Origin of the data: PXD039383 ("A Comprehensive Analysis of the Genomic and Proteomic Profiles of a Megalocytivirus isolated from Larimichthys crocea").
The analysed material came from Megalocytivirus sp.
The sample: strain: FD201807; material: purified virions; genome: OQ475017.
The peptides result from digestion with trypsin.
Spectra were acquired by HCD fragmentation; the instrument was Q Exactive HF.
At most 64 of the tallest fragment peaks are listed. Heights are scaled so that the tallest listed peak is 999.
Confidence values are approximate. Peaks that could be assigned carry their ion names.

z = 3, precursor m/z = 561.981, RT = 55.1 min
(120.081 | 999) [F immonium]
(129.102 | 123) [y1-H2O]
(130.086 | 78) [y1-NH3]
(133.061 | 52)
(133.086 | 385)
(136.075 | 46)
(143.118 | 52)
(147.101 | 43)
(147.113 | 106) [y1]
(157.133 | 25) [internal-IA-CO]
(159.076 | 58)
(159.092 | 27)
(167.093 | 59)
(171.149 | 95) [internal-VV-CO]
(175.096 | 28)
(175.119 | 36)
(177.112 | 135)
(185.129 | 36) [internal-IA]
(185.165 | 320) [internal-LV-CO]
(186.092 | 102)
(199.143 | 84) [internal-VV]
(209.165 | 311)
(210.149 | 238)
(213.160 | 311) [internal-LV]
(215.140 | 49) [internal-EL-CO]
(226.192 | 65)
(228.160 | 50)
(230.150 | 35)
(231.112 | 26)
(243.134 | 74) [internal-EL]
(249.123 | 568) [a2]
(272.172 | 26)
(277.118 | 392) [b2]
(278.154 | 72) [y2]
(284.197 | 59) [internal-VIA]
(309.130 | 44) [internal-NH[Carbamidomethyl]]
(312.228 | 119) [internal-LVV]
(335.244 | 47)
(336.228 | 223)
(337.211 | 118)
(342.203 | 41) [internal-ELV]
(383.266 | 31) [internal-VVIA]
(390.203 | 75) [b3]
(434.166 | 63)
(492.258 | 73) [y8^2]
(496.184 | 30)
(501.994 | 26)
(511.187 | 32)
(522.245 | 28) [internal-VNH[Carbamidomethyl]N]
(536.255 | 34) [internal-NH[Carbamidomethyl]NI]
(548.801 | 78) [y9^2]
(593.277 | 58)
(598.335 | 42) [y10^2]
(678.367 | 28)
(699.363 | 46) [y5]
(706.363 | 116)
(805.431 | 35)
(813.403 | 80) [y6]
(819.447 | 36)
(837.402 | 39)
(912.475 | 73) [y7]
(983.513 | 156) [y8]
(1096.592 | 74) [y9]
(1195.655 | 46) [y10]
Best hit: FELVVIAVNH[Carbamidomethyl]NIMK
Reliability: 70%